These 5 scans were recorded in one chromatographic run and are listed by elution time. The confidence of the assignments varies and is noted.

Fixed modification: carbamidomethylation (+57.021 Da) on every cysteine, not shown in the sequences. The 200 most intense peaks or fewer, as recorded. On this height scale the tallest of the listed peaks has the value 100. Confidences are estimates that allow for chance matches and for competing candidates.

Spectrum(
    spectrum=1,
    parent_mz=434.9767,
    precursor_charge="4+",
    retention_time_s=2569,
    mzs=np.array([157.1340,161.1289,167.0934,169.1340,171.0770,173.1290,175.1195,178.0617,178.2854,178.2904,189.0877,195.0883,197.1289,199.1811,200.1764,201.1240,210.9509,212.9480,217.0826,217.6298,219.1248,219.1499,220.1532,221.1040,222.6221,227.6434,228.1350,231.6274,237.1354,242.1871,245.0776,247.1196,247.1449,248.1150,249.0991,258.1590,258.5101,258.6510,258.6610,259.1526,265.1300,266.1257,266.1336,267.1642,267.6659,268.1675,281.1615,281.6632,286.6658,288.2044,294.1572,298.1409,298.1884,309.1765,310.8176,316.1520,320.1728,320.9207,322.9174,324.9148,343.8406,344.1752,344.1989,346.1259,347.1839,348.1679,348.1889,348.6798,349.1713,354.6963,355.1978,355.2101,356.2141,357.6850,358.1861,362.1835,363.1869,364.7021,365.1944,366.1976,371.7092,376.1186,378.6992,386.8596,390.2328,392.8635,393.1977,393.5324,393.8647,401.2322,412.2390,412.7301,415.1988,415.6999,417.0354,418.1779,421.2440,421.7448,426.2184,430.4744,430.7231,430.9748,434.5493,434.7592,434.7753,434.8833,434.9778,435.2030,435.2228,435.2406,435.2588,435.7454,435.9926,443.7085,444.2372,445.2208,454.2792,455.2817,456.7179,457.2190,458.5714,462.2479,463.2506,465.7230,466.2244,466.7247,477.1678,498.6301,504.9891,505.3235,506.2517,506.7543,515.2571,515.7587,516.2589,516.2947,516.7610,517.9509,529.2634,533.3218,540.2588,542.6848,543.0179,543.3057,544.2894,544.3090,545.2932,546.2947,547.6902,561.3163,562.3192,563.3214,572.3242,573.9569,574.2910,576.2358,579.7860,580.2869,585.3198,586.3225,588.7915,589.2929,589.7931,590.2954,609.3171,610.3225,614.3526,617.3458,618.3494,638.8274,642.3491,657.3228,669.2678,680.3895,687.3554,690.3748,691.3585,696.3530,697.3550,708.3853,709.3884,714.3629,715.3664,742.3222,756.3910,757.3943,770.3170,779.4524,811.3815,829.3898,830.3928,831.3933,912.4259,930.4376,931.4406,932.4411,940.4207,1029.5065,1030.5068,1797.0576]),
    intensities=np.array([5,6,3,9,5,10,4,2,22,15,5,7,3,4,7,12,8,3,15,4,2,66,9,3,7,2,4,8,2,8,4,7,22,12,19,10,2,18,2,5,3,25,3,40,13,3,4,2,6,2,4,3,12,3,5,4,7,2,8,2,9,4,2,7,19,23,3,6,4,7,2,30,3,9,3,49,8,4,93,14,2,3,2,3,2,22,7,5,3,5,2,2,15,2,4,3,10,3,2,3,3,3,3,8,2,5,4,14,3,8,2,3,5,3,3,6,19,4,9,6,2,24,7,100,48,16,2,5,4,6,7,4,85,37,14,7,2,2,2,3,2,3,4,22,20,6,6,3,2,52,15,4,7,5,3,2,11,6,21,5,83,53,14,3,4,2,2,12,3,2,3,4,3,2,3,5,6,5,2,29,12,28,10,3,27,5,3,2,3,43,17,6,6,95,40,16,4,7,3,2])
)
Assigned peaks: no assignments
Peptide candidates: no reliable match

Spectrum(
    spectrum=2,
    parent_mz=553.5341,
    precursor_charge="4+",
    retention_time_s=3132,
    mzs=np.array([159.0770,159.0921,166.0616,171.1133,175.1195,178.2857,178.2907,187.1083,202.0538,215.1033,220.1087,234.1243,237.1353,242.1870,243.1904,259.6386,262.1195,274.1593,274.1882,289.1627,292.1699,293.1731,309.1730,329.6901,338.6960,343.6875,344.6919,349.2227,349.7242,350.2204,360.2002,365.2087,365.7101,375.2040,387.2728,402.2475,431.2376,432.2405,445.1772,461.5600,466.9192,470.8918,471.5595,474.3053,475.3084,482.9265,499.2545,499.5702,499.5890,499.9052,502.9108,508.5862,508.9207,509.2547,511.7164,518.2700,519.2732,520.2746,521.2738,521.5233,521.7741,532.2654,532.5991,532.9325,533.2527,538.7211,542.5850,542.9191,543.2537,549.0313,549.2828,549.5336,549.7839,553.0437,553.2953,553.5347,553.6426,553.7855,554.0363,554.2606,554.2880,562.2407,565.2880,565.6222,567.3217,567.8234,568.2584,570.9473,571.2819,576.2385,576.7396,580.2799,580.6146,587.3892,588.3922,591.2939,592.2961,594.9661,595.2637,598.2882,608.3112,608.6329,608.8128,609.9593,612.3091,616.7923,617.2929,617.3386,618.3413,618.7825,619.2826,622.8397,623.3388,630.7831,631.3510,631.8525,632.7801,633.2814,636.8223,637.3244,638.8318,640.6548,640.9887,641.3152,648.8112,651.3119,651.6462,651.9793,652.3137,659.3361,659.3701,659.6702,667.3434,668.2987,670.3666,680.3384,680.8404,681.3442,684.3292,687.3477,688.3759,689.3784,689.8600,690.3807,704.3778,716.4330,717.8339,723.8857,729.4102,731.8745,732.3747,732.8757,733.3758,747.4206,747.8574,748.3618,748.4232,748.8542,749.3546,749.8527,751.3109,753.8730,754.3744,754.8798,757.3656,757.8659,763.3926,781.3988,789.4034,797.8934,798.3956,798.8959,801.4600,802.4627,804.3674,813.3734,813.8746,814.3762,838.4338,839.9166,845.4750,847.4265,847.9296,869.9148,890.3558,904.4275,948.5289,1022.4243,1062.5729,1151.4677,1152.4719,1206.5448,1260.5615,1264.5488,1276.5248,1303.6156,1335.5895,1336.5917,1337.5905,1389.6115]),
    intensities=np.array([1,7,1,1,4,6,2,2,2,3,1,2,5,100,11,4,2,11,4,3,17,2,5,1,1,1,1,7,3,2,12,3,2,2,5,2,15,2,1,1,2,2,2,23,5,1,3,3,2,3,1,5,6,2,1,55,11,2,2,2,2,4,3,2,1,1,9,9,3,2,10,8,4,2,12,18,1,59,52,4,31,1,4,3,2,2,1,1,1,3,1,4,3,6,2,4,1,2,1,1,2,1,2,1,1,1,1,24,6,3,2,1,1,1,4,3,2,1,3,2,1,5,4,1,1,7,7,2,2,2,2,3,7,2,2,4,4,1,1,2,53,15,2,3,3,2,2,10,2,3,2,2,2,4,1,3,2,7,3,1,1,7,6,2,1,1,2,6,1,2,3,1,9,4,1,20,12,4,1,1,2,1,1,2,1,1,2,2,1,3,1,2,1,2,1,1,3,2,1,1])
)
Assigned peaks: y1 at 175.1195; y2 at 274.1882; y3 at 402.2475; y6 at 789.4034; y10(2+) at 608.3112; y11(2+) at 636.8223; y12(2+) at 680.3384; y13(2+) at 753.8730; b5 at 591.2939; b6 at 704.3778; b6-NH3 at 687.3477; b6-H2O(2+) at 343.6875; precursor-NH3(4+) at 549.0313; precursor-NH3(4+) iso1 at 549.2828; precursor-NH3(4+) iso2 at 549.5336; precursor-NH3(4+) iso3 at 549.7839; b5 iso1 at 592.2961; y10(2+) iso1 at 608.8128; y11(2+) iso1 at 637.3244; y12(2+) iso1 at 680.8404; y12(2+) iso2 at 681.3442; y13(2+) iso1 at 754.3744; y13(2+) iso2 at 754.8798
Peptide candidates:
1. RSVM(ox)TLFSGPTDIYSHQVR as its M+1 isotope	70%
2. something else	30%

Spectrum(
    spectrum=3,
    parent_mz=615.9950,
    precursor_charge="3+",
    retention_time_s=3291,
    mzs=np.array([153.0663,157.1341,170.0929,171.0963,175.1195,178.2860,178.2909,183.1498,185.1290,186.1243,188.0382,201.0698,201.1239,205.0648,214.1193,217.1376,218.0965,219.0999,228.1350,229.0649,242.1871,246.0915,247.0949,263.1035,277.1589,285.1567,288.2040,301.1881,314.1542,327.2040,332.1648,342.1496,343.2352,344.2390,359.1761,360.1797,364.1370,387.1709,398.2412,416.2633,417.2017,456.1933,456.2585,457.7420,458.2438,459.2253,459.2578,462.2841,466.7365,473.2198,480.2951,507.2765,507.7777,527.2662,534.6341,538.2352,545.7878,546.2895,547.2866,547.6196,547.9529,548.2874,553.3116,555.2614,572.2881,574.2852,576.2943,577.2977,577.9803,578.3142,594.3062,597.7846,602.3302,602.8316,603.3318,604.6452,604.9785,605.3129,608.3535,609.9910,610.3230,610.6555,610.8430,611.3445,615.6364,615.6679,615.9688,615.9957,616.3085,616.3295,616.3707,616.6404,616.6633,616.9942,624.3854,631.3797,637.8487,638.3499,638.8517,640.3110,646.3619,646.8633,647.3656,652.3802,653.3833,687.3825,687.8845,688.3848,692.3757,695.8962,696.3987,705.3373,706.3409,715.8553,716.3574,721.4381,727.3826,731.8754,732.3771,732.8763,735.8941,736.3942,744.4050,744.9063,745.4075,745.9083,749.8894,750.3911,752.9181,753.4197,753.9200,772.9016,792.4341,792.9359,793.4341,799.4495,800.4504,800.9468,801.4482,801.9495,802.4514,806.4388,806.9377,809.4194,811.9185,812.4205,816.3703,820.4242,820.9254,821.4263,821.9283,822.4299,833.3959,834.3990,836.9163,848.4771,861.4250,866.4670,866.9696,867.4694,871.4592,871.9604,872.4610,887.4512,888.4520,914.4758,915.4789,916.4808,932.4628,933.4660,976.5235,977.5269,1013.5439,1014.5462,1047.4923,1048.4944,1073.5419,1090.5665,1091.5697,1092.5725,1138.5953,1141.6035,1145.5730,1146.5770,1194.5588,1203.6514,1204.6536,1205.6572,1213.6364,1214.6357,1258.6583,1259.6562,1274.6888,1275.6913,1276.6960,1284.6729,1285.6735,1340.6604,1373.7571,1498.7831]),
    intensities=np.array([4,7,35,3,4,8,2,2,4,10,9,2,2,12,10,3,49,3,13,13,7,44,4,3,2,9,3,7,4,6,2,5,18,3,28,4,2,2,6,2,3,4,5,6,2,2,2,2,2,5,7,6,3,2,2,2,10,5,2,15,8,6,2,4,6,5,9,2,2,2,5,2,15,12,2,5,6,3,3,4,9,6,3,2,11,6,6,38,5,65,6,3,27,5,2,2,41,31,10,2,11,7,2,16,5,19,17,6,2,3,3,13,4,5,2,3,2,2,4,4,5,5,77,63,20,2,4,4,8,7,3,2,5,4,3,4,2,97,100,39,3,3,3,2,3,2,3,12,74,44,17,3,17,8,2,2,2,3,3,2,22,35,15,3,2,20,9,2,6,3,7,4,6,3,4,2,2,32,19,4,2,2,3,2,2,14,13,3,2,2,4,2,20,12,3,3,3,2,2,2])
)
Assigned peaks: y3 at 343.2352; y4 at 480.2951; y5 at 608.3535; y6 at 721.4381; y9 at 976.5235; y10 at 1090.5665; y10(2+) at 545.7878; y11 at 1203.6514; y11(2+) at 602.3302; y12 at 1274.6888; y12(2+) at 637.8487; y13 at 1373.7571; y13(2+) at 687.3825; y14(2+) at 744.4050; y15(2+) at 800.9468; y16(2+) at 866.4670; y16(3+) at 577.9803; b2 at 246.0915; b3 at 359.1761; b4 at 473.2198; b5 at 572.2881; y4-H2O at 462.2841; y10-NH3 at 1073.5419; y14-NH3(2+) at 735.8941; y15-NH3(2+) at 792.4341; b2-NH3 at 229.0649; b3-NH3 at 342.1496; b4-NH3 at 456.1933; b5-NH3 at 555.2614; a2 at 218.0965; precursor-H2O(3+) at 609.9910; precursor-NH3(3+) at 610.3230; precursor(3+) at 615.9957; int(AL-CO) at 157.1341; int(AL) at 185.1290; int(NV-CO) at 186.1243; int(NV) at 214.1193; int(IN) at 228.1350; int(NVA) at 285.1567; int(INV) at 327.2040; int(INVA) at 398.2412; int(MINV) at 458.2438; a2 iso1 at 219.0999; b2 iso1 at 247.0949; y3 iso1 at 344.2390; b3 iso1 at 360.1797; y10(2+) iso1 at 546.2895; y16(3+) iso1 at 578.3142; y11(2+) iso1 at 602.8316; y11(2+) iso2 at 603.3318; precursor-NH3(3+) iso1 at 610.6555; precursor(3+) iso1 at 616.3295; precursor(3+) iso2 at 616.6633; precursor(3+) iso3 at 616.9942; y12(2+) iso1 at 638.3499; y12(2+) iso2 at 638.8517; y13(2+) iso1 at 687.8845; y13(2+) iso2 at 688.3848; y14-NH3(2+) iso1 at 736.3942; y14(2+) iso1 at 744.9063; y14(2+) iso2 at 745.4075; y14(2+) iso3 at 745.9083; y15-NH3(2+) iso1 at 792.9359; y15-NH3(2+) iso2 at 793.4341; y15(2+) iso1 at 801.4482; y15(2+) iso2 at 801.9495; y15(2+) iso3 at 802.4514; y16(2+) iso1 at 866.9696; y16(2+) iso2 at 867.4694; y9 iso1 at 977.5269; y10 iso1 at 1091.5697; y10 iso2 at 1092.5725; y11 iso1 at 1204.6536; y11 iso2 at 1205.6572; y12 iso1 at 1275.6913; y12 iso2 at 1276.6960
Peptide candidates:
1. NMINVALNN(-nh3)GTLQHPVK	55%
2. NMINVALN(-nh3)NGTLQHPVK	20%
3. something else	25%
The peaks do not settle the modification site.

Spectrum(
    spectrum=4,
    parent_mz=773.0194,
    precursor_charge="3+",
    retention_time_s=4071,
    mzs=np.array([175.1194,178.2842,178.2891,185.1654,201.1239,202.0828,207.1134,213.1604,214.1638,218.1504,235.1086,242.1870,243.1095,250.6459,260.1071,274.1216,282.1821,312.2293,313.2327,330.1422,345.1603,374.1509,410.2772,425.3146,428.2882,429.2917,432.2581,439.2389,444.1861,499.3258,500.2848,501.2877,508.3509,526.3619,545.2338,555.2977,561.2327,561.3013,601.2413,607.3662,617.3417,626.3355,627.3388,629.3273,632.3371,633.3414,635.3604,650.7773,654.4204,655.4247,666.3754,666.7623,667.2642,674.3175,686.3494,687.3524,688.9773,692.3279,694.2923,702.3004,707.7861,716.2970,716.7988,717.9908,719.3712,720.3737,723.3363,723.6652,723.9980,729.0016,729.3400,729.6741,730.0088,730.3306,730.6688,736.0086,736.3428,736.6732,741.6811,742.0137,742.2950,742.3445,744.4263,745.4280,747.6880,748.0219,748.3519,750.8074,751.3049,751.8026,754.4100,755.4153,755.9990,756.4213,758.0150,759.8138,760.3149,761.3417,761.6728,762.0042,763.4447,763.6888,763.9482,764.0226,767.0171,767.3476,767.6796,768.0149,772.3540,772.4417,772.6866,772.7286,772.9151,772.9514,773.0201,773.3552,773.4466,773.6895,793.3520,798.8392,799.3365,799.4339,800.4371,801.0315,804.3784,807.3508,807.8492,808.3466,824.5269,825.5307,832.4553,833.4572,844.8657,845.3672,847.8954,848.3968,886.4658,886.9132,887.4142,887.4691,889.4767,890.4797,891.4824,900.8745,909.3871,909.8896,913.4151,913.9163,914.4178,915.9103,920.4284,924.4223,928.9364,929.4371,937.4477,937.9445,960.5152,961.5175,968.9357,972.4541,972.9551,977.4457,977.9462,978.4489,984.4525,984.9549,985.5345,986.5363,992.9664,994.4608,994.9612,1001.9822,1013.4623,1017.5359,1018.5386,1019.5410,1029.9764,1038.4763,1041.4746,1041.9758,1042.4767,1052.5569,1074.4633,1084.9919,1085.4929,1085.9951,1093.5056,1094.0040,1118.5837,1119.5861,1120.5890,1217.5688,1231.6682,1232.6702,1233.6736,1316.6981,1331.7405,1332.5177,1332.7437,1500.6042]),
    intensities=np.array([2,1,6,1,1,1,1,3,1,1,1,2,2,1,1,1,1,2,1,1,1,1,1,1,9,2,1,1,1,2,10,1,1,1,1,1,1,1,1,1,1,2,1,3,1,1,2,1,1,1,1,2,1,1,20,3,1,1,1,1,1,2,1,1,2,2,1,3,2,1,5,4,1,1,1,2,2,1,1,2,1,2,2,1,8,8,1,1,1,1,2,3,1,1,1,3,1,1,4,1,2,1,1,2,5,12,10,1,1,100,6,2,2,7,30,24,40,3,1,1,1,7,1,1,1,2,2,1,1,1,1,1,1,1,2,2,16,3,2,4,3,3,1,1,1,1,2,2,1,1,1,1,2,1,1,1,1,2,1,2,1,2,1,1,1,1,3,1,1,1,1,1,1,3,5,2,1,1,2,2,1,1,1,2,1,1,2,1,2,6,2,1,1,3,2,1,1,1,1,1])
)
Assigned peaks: y1 at 175.1194; y9 at 1074.4633; y14(2+) at 804.3784; y15(2+) at 847.8954; y16(2+) at 913.4151; y17(2+) at 977.4457; y19(2+) at 1041.4746; y20(2+) at 1084.9919; y20(3+) at 723.6652; b2 at 235.1086; y17-NH3(2+) at 968.9357; b3-H2O at 274.1216; b4-H2O at 345.1603; a2 at 207.1134; precursor-NH3(3+) at 767.0171; precursor(3+) at 772.6866; y20(3+) iso1 at 723.9980; precursor-NH3(3+) iso1 at 767.3476; precursor-NH3(3+) iso2 at 767.6796; precursor-NH3(3+) iso3 at 768.0149; y15(2+) iso1 at 848.3968; y16(2+) iso1 at 913.9163; y16(2+) iso2 at 914.4178; y17(2+) iso1 at 977.9462; y17(2+) iso2 at 978.4489; y19(2+) iso1 at 1041.9758; y19(2+) iso2 at 1042.4767; y20(2+) iso1 at 1085.4929; y20(2+) iso2 at 1085.9951
Peptide candidates:
1. FSGAQMSLTTAFHENFGEGER as its M+1 isotope	60%
2. something else	40%

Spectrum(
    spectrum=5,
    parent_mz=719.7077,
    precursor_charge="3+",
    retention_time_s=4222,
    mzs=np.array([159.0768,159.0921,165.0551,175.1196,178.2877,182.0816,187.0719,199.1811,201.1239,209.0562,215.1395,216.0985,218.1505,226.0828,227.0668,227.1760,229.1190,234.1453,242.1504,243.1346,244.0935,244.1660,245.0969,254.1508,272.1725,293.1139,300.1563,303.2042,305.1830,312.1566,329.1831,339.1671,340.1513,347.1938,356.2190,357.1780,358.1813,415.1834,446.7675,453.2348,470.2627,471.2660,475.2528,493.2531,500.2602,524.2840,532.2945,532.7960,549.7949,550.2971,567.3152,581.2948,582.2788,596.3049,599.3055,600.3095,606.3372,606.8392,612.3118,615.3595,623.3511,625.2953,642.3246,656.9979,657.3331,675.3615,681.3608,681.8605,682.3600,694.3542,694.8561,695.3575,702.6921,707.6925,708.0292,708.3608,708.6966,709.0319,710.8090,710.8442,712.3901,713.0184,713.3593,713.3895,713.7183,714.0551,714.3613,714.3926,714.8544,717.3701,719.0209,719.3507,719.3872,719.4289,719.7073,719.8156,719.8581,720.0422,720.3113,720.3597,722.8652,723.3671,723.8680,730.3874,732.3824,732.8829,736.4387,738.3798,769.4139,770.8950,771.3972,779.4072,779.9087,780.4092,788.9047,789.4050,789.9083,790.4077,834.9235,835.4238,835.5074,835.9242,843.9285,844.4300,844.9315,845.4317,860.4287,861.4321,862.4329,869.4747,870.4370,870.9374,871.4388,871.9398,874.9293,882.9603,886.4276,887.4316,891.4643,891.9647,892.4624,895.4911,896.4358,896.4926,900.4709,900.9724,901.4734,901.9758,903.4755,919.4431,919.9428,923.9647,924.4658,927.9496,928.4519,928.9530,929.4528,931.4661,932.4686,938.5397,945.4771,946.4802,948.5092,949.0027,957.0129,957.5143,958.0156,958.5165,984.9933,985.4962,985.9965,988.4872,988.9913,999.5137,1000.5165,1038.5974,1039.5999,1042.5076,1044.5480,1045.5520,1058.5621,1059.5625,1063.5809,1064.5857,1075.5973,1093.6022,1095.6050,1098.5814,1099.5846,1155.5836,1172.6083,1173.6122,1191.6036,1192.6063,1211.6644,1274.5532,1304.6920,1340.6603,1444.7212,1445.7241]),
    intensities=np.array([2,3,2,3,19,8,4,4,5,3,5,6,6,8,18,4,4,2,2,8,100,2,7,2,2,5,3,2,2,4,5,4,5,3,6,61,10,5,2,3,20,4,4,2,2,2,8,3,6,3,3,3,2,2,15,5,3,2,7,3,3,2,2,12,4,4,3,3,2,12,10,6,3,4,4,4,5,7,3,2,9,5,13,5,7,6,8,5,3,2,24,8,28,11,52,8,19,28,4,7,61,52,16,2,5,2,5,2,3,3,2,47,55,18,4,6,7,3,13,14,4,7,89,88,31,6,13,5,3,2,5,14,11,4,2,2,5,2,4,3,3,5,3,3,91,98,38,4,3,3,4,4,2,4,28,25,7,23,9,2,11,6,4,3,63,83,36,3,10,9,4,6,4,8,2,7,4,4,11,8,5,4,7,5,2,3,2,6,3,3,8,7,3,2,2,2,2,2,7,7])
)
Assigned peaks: y2 at 218.1505; y3 at 347.1938; y4 at 475.2528; y5 at 612.3118; y6 at 713.3593; y7 at 860.4287; y8 at 931.4661; y9 at 1044.5480; y10 at 1172.6083; y12(2+) at 694.3542; y13 at 1444.7212; y13(2+) at 722.8652; y14(2+) at 779.4072; y15(2+) at 843.9285; y16(2+) at 900.4709; y17(2+) at 957.0129; b2 at 244.0935; b3 at 357.1780; b4 at 470.2627; b5 at 599.3055; b6 at 712.3901; b7 at 769.4139; y2-NH3 at 201.1239; y10-NH3 at 1155.5836; y11-NH3(2+) at 642.3246; y14-NH3(2+) at 770.8950; y15-H2O(2+) at 834.9235; y16-H2O(2+) at 891.4643; b2-H2O at 226.0828; b2-NH3 at 227.0668; b3-H2O at 339.1671; b3-NH3 at 340.1513; b4-NH3 at 453.2348; b5-H2O at 581.2948; b5-NH3 at 582.2788; a2 at 216.0985; a3 at 329.1831; int(LL-CO) at 199.1811; int(LE-CO) at 215.1395; int(LL) at 227.1760; int(QL) at 242.1504; int(LE) at 243.1346; int(EIG) at 300.1563; int(LLE) at 356.2190; b2 iso1 at 245.0969; b3 iso1 at 358.1813; b4 iso1 at 471.2660; b5 iso1 at 600.3095; y12(2+) iso1 at 694.8561; y12(2+) iso2 at 695.3575; b6 iso1 at 713.3895; y13(2+) iso1 at 723.3671; y13(2+) iso2 at 723.8680; y14-NH3(2+) iso1 at 771.3972; y14(2+) iso1 at 779.9087; y14(2+) iso2 at 780.4092; y15-H2O(2+) iso1 at 835.4238; y15-H2O(2+) iso2 at 835.9242; y15(2+) iso1 at 844.4300; y15(2+) iso2 at 844.9315; y15(2+) iso3 at 845.4317; y7 iso1 at 861.4321; y7 iso2 at 862.4329; y16-H2O(2+) iso1 at 891.9647; y16-H2O(2+) iso2 at 892.4624; y16(2+) iso1 at 900.9724; y16(2+) iso2 at 901.4734; y16(2+) iso3 at 901.9758; y8 iso1 at 932.4686; y17(2+) iso1 at 957.5143; y17(2+) iso2 at 958.0156; y17(2+) iso3 at 958.5165; y9 iso1 at 1045.5520; y10 iso1 at 1173.6122; y13 iso1 at 1445.7241
Peptide candidates:
1. DQLLEIGSQQLAFTHQEAK as its M+1 isotope	99%
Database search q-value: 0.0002
Order not shown by the fragments: D1-Q2, S8-Q9, A18-K19

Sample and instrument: This sample is of Escherichia coli origin. Whole-cell cross-linking of E. coli, RpoB pull-down, digestion, peptide size-exclusion chromatography fractionation; LC-MS/MS on Orbitrap Fusion Lumos. Experimental condition: fraction: peptide SEC fraction 9. Protease for the digest: trypsin. Acquisition: HCD on Orbitrap Fusion Lumos.